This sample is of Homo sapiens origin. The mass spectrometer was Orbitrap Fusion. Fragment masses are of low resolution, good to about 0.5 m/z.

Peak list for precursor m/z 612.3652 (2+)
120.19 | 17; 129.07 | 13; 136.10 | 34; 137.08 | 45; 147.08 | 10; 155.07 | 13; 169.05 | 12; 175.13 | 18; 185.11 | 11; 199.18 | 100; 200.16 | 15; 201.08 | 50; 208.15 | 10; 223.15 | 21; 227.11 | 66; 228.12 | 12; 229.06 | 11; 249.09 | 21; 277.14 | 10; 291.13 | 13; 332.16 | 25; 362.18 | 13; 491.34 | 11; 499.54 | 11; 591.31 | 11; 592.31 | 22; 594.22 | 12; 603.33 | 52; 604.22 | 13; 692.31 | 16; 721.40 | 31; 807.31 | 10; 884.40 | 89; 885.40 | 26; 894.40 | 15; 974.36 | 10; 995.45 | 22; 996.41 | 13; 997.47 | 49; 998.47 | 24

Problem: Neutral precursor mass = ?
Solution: 1222.716 Da, the result of (m/z minus 1.00728) times 2.

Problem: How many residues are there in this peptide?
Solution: It contains 10 residues.

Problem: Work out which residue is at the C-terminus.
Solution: Lysine [K].

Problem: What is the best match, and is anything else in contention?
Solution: LLIYETEAK(+8)K(+8), probability 0.99

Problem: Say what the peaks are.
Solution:
* 136.10 = immonium Y
* 137.08 = y1-H2O
* 155.07 = y1
* 199.18 = a2
* 227.11 = b2
* 291.13 = y2
* 362.18 = y3
* 491.34 = y4
* 592.31 = y5
* 603.33 = parent-H2O^2
* 721.40 = y6
* 884.40 = y7
* 885.40 = y7 iso1
* 997.47 = y8
* 998.47 = y8 iso1

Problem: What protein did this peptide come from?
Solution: RNA-binding protein 25 (RBM25, P49756), residues 829 to 838.